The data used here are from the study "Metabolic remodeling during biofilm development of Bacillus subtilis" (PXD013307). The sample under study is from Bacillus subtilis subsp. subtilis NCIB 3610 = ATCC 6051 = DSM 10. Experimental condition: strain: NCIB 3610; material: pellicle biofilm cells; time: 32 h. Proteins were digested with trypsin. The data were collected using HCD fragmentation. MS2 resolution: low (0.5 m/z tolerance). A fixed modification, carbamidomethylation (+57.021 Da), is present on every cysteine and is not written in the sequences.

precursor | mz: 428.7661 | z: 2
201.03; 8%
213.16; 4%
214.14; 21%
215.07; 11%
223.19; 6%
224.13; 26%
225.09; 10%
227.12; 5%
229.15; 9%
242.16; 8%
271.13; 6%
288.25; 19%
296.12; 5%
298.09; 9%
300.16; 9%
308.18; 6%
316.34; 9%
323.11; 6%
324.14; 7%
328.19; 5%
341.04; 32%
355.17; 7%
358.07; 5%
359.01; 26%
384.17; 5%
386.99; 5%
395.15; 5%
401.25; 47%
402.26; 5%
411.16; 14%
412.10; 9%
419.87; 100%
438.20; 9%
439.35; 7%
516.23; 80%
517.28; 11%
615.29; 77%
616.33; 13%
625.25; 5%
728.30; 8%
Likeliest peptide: QLVDILR
Confidence in the match: 99%
Chemical formula: C38H69N11O11 | Calculated monoisotopic mass: 855.5178 Da | Mass error: -0.2 ppm | Backbone bonds with an ion: 5 of 6 | Order not fixed by the main ion series: L6-R7
Assignments:
201.03; 8% unknown
213.16; 4% unknown
214.14; 21% a2
215.07; 11% unknown
223.19; 6% unknown
224.13; 26% b2-H2O
225.09; 10% unknown
227.12; 5% unknown
229.15; 9% unknown
242.16; 8% b2
271.13; 6% y2-NH3
288.25; 19% y2
296.12; 5% unknown
298.09; 9% unknown
300.16; 9% unknown
308.18; 6% y5++
316.34; 9% unknown
323.11; 6% b3-H2O
324.14; 7% b3-NH3
328.19; 5% unknown
341.04; 32% b3
355.17; 7% unknown
358.07; 5% unknown
359.01; 26% unknown
384.17; 5% y3-NH3
386.99; 5% unknown
395.15; 5% unknown
401.25; 47% y3
402.26; 5% y3 M+1
411.16; 14% unknown
412.10; 9% unknown
419.87; 100% precursor-H2O++
438.20; 9% b4-H2O
439.35; 7% unknown
516.23; 80% y4
517.28; 11% y4 M+1
615.29; 77% y5
616.33; 13% y5 M+1
625.25; 5% unknown
728.30; 8% y6